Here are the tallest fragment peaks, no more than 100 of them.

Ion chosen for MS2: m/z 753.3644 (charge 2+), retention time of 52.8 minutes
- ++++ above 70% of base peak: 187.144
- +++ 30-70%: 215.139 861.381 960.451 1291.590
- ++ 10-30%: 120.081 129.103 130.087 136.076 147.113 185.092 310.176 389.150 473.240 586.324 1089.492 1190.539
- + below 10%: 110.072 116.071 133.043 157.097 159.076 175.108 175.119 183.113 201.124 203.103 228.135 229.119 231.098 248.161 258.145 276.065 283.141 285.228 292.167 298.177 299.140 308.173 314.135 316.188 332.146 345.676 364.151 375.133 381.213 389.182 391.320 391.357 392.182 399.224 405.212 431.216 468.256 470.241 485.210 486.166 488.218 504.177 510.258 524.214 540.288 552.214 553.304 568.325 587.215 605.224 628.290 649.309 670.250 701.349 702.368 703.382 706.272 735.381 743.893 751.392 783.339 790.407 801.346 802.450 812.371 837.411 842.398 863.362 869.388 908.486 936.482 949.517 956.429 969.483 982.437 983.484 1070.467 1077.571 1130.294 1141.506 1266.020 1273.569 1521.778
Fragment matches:
ion	m/z
y1+ +K	147.113
y2+ +Y	310.176
y3+ +Y	473.240
y4+ +L	586.324
y5+ +D	701.349
y6+ +C(cam)	861.381
y7+ +V	960.451
y8+ +E	1089.492
y9+ +T	1190.539
y10+ +T	1291.590
b2+ +TL	215.139
b3+ +T	316.188
y1-H2O+	129.103
y1-NH3+	130.087
y2-H2O+	292.167
y10-H2O+	1273.569
b3-H2O+	298.177
b4-H2O+	399.224
a2+	187.144
internal-TT-CO	175.108
internal-TT-H2O	185.092
internal-EV-CO	201.124
internal-TT	203.103
internal-EV	229.119
internal-TE	231.098
internal-C(cam)D	276.065
internal-TTE-H2O	314.135
internal-TTE	332.146
internal-VC(cam)D	375.133
internal-EVC(cam)	389.150
internal-DLY	392.182
internal-TTEV	431.216
internal-VC(cam)DL	488.218
internal-EVC(cam)D	504.177
internal-C(cam)DLY	552.214
imm(C(cam))	133.043
imm(Y)	136.076
Potential peptides:
- TLTTEVC(cam)DLYYK (0.99)
Modifications: carbamidomethylation on C7 | Formula: C67H104N14O23S | Monoisotopic mass: 1504.7119 Da | Mass error: +1.5 ppm | Matched intensity: 72% | Backbone bonds with an ion: 10 of 11 | From protein: Pyruvate, phosphate dikinase (ppdK, A0A0B7GVS2) | Location: 47-58 | Termini: one end was not made by the enzyme | Residues the ladder does not order: T1-L2

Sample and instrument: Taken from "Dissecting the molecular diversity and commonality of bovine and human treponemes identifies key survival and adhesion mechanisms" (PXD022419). Experimental condition: organism: Treponema phagedenis; material: cell pellet. The protease used was trypsin. Measured on Q Exactive.